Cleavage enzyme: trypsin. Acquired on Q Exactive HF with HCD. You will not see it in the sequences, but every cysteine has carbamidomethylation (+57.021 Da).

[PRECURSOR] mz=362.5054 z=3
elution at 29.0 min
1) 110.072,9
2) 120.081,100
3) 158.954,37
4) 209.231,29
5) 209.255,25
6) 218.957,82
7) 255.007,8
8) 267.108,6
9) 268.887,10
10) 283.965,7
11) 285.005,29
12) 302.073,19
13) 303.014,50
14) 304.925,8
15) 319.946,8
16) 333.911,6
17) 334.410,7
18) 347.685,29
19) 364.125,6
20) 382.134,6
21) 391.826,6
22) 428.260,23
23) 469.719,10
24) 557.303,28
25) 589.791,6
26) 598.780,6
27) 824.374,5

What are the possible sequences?
1. FDEHEGPVR, firm

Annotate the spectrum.
y4 = 428.26; y5 = 557.30; y6 2+ = 347.69; y8 2+ = 469.72; internal-DEH-H2O = 364.13; internal-DEH = 382.13; imm H = 110.07; imm F = 120.08